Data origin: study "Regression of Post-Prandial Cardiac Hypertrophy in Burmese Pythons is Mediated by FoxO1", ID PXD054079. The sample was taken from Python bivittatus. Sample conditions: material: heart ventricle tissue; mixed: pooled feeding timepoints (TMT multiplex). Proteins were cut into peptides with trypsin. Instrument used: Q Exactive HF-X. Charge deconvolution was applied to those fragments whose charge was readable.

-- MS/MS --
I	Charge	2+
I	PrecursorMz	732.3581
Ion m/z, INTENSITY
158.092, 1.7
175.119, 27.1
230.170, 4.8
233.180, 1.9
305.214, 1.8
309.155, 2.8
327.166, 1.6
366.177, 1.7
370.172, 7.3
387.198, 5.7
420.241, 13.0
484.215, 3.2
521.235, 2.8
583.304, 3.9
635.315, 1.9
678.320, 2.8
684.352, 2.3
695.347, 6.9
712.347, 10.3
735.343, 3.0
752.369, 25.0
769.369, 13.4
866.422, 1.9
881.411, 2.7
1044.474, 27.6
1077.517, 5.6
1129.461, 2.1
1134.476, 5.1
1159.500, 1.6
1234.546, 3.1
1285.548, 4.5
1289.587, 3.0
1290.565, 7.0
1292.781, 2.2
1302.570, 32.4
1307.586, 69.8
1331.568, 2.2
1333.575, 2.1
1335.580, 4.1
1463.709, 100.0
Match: (tmtpro)-DYEGPPNPDR, probability 99%
Mods: a TMTpro tag on the N-terminus
Chemical formula: C57[13C]7H95N15[15N]2O22
Mass error: +0.2 ppm
Bonds covered: 7 of 9
Protein: Myomesin-3 (MYOM3, A0A9F2N3M7)
Location: 918-927
Neutral mass: 1462.702 Da
Peak annotations:
m/z 175.119: y1+ +R
m/z 387.198: y3+ +PD
m/z 695.347: y6+ +PPN
m/z 752.369: y7+ +G
m/z 881.411: y8+ +E
m/z 1044.474: y9+ +Y
m/z 420.241: b1+ +(tmtpro)-D
m/z 583.304: b2+ +Y
m/z 712.347: b3+ +E
m/z 769.369: b4+ +G
m/z 866.422: b5+ +P
m/z 1077.517: b7+ +PN
m/z 1289.587: b9+ +PD
m/z 158.092: y1-NH3+
m/z 370.172: y3-NH3+
m/z 484.215: y4-NH3+
m/z 678.320: y6-NH3+
m/z 735.343: y7-NH3+
m/z 684.352: a3+
m/z 1463.709: precursor+
m/z 309.155: internal PPN
m/z 366.177: internal GPPN
m/z 521.235: internal PPNPD
m/z 305.214: tag ion